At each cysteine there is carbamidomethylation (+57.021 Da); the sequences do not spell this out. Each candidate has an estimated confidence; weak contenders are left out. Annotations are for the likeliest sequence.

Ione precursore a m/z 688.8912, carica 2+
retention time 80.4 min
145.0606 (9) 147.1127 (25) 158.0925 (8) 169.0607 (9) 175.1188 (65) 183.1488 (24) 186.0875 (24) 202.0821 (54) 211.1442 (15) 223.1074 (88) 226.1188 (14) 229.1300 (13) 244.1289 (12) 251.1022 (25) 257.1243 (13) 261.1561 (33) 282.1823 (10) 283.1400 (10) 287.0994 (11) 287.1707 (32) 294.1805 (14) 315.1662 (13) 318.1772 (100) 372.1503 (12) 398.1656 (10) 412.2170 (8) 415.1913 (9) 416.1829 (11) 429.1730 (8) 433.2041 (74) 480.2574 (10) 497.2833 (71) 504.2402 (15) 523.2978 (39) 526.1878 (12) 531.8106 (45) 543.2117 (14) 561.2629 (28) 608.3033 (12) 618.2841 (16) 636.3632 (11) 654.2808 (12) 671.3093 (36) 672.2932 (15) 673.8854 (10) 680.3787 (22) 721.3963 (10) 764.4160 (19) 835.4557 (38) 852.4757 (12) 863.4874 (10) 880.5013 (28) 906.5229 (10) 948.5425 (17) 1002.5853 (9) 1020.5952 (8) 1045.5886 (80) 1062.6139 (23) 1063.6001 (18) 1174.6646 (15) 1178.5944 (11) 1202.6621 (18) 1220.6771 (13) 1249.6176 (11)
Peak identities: y1 (175.12), y4 (497.28), y7 (852.48), y9 (1062.61), y9^2 (531.81), b2 (145.06), b3 (202.08), b4 (315.17), b5 (412.22), b9 (880.50), b12 (1202.66), y1-NH3 (158.09), y4-NH3 (480.26), y5-NH3 (636.36), y6-NH3 (764.42), y7-NH3 (835.46), y8-NH3 (948.54), y9-NH3 (1045.59), y9-NH3^2 (523.30), a4 (287.17), a12 (1174.66), prec-NH3^2 (680.38), internal-LP-CO (183.15), internal-LP (211.14), internal-PQ (226.12), internal-PLA (282.18)
Putative peptide: SGGLPLAQRPPQR
Confidence: very high
PTMs: none; Elemental formula: C59H101N21O17; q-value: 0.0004; Source protein: 2-hydroxychromene-2-carboxylate isomerase (Rmet_2968, Q1LJ35); Protein positions: 48-60; Organism: Cupriavidus metallidurans

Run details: The sample was sourced from Cupriavidus metallidurans CH34. Sample details: medium: Tris-buffered mineral salt medium with sodium gluconate. Protease for the digest: trypsin. These are HCD spectra acquired on Orbitrap Exploris 480.